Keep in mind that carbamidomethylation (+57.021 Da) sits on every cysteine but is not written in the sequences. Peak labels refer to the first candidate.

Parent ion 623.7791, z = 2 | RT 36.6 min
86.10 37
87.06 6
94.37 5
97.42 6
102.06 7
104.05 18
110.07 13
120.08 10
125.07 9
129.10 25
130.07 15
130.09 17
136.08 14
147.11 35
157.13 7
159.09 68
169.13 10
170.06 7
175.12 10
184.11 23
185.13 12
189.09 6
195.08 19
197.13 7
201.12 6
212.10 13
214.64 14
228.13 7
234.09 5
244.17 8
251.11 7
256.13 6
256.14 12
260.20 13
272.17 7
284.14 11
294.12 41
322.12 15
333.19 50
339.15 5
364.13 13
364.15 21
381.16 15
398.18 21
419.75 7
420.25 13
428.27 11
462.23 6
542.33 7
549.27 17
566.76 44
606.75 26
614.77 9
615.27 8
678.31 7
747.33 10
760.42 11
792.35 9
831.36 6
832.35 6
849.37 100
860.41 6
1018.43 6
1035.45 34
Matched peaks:
- y1 +K, 147.11
- y2 +W, 333.19
- y3 +E, 462.23
- y4 +S, 549.27
- y5 +E, 678.31
- y6 +N, 792.35
- y7 +G, 849.37
- y8 +W, 1035.45
- y9^2+ +P, 566.76
- b2 +NP, 212.10
- b3 +W, 398.18
- y1-H2O, 129.10
- y1-NH3, 130.09
- y7-H2O, 831.36
- y7-NH3, 832.35
- y8-NH3, 1018.43
- b2-NH3, 195.08
- b3-NH3, 381.16
- a1, 87.06
- a2, 184.11
- parent-H2O^2+, 614.77
- parent-NH3^2+, 615.27
- internal PW-CO, 256.14
- internal PW, 284.14
- imm. E, 102.06
- imm. W, 159.09
Best match: NPWGNESEWK
Reliability: 0.99
Chemical formula: C56H75N15O18
Monoisotopic mass: 1245.5415 Da
Intensity explained: 56%
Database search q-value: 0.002
Measured neutral mass: 1245.544 Da

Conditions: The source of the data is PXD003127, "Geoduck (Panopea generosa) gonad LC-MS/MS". Recorded for this sample: organism: Panopea generosa; material: gonad. The protein sample was treated with trypsin for digestion. Instrument: Q Exactive, HCD.